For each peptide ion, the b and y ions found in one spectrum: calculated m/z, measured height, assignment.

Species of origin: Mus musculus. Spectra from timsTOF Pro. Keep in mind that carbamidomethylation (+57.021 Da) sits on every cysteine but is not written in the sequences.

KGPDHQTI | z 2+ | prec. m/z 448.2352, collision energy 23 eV
361.208   35% "y3"
398.203   54% "b4"
498.267   29% "y4"
535.262   79% "b5"
613.294   52% "y5"
663.321   100% "b6"
710.347   55% "y6"
764.369   44% "b7"
767.368   59% "y7"

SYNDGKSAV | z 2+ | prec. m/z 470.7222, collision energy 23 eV
365.146   44% "b3"
461.272   100% "y5"
480.173   62% "b4"
576.299   51% "y6"
665.289   52% "b6"
690.342   75% "y7"
823.358   68% "b8"

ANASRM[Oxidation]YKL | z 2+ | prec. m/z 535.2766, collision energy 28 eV
423.260   84% "y3"
500.258   76% "b5"
570.296   41% "y4"
647.293   48% "b6"
726.397   23% "y5"
810.356   100% "b7"
813.429   56% "y6"
884.466   40% "y7"
938.451   21% "b8"
998.509   53% "y8"

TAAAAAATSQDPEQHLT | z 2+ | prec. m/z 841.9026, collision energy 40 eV
315.166   96% "b4"
386.203   50% "b5"
457.241   82% "b6"
498.267   72% "y4"
528.278   100% "b7"
629.325   29% "b8"
724.362   89% "y6"
839.389   81% "y7"
844.416   99% "b10"
967.448   12% "y8"
1054.480   92% "y9"
1056.496   71% "b12"

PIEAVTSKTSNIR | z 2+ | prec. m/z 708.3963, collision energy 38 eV
340.187   45% "b3"
402.246   23% "y3"
411.224   63% "b4"
489.278   36% "y4"
510.292   100% "b5"
590.326   30% "y5"
611.340   42% "b6"
698.372   32% "b7"
718.421   34% "y6"
805.453   39% "y7"
826.467   5% "b8"
906.500   74% "y8"
1005.569   37% "y9"
1076.606   20% "y10"

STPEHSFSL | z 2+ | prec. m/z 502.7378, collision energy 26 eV
453.234   10% "y4"
552.241   9% "b5"
590.293   13% "y5"
639.273   17% "b6"
719.336   19% "y6"
786.342   6% "b7"
816.389   100% "y7"
873.374   17% "b8"
917.436   6% "y8"

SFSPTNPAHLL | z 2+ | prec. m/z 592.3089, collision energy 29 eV
322.140   81% "b3"
382.245   100% "y3"
550.335   92% "y5"
765.425   25% "y7"
862.478   70% "y8"
949.510   27% "y9"

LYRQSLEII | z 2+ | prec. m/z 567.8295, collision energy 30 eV
374.229   9% "y3"
433.256   9% "b3"
487.313   5% "y4"
561.314   15% "b4"
648.346   34% "b5"
702.403   7% "y6"
761.430   41% "b6"
858.504   8% "y7"
890.473   100% "b7"
1003.557   24% "b8"
1021.568   9% "y8"